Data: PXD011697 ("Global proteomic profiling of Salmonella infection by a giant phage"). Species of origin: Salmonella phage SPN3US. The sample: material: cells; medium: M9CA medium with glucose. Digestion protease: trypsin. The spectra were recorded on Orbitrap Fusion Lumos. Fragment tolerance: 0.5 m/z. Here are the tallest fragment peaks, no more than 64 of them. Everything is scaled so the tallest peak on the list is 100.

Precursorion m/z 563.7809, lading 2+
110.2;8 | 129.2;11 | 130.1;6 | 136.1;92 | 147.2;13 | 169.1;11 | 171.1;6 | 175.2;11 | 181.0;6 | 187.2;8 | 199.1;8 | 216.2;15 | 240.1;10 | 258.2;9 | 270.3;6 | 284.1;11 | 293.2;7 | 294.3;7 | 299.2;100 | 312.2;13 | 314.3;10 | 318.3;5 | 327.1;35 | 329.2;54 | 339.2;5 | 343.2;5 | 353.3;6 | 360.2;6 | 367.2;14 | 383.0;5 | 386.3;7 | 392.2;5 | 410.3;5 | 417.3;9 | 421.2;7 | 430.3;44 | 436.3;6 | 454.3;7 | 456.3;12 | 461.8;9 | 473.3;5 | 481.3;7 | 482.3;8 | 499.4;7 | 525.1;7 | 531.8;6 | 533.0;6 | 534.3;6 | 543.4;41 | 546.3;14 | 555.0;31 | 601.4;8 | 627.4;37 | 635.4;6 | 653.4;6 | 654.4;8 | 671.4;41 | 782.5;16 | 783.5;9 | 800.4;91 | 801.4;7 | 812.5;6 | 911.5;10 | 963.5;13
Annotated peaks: 299.2: a2 | 800.4: y7 | 329.2: y3 | 430.3: y4 | 543.4: y5 | 671.4: y6 | 327.1: b2 | 555.0: p-H2O++ | 782.5: y7-H2O | 963.5: y8 | 312.2: y3-NH3 | 456.3: b3 | 175.2: y1 | 783.5: y7-H2O isotope | 654.4: y6-NH3 | 482.3: y8++ | 801.4: y7 isotope | 653.4: y6-H2O
Ranked matches:
#1 YYEQLTPGR | 0.99
Mods: none; Precursor error: +1.6 ppm; Intensity explained: 53%; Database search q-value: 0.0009; Protein match: Putative DNA-directed RNA polymerase beta subunit 4 (SPN3US_0240, G5DEY3); Taxon: Salmonella phage; Order taken from the database: P7-G8